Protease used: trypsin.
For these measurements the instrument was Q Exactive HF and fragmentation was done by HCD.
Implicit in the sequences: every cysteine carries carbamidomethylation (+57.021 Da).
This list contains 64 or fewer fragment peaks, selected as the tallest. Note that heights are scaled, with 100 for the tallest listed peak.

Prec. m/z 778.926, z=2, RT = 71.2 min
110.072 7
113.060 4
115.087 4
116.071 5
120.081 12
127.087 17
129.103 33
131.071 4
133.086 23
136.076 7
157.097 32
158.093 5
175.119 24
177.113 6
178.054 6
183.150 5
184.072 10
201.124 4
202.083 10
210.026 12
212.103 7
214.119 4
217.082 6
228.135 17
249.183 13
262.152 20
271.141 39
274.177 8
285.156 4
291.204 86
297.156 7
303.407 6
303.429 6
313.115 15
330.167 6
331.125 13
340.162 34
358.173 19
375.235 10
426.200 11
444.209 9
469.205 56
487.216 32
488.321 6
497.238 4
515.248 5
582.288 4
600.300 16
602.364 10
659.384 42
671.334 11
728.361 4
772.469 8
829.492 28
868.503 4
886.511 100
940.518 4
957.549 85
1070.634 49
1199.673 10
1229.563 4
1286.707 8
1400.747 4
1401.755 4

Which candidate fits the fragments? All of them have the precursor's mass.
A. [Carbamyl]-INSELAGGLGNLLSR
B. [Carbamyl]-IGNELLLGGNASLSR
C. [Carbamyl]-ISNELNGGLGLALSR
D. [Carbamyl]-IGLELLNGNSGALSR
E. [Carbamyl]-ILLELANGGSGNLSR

A.

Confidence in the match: probable, 90%
Peak identities: 175.119 = y1+; 262.152 = y2+; 375.235 = y3+; 488.321 = y4+; 602.364 = y5+; 659.384 = y6+; 772.469 = y7+; 829.492 = y8+; 886.511 = y9+; 957.549 = y10+; 1070.634 = y11+; 1199.673 = y12+; 1286.707 = y13+; 1400.747 = y14+; 157.097 = b1+; 271.141 = b2+; 358.173 = b3+; 487.216 = b4+; 600.300 = b5+; 671.334 = b6+; 728.361 = b7+; 158.093 = y1-NH3+; 868.503 = y9-H2O+; 940.518 = y10-NH3+; 340.162 = b3-H2O+; 469.205 = b4-H2O+; 582.288 = b5-H2O+; 129.103 = a1+; 184.072 = int NS-H2O; 201.124 = int LS; 202.083 = int NS; 217.082 = int SE; 228.135 = int NL; 285.156 = int LGN; 313.115 = int NSE-H2O; 330.167 = int SEL; 331.125 = int NSE; 444.209 = int NSEL; 1401.755 = y14+ M+1